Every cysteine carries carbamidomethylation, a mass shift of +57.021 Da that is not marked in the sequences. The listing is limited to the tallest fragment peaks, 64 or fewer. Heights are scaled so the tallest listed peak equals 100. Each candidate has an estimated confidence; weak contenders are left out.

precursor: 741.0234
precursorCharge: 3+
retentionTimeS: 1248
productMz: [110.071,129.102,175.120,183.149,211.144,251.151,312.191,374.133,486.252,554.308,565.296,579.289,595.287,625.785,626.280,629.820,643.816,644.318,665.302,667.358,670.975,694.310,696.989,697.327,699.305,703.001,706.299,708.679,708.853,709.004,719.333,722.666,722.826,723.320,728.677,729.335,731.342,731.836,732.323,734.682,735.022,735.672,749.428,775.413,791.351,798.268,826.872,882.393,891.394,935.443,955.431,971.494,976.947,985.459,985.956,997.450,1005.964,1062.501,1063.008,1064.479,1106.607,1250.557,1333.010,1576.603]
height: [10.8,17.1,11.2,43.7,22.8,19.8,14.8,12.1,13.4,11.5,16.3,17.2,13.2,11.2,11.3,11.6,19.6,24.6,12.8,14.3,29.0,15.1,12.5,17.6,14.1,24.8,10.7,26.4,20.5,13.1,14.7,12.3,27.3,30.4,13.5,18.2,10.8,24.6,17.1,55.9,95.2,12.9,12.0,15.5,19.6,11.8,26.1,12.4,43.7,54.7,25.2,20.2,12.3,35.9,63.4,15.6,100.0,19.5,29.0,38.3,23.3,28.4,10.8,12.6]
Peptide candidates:
- PLTKEAHGHWECSASNAVAR, 99%
Calculated mass: 2220.0494 Da
Order taken from the database: S13-A19
Fragment annotation:
ion	m/z
immonium H	110.071
y1	175.120
a2	183.149
b2	211.144
b3	312.191
b9²⁺	486.252
b10²⁺	579.289
y11²⁺	625.785
b11²⁺	643.816
b11²⁺+i	644.318
y18³⁺	670.975
y12²⁺	694.310
y13²⁺	722.826
p-H2O³⁺	735.022
y8	775.413
y14²⁺	791.351
y15²⁺	826.872
y16-H2O²⁺	882.393
y16²⁺	891.394
y9	935.443
y17²⁺	955.431
b9	971.494
y18-NH3²⁺	997.450
y18²⁺	1005.964
y19²⁺	1062.501
y19²⁺+i	1063.008
y10	1064.479
y11	1250.557

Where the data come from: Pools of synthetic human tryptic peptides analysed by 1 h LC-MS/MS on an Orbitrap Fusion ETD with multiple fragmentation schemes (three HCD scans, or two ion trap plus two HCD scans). Sample conditions: run type: standard. The experiment used HCD for fragmentation. No biological sample was used; the peptides were synthesised.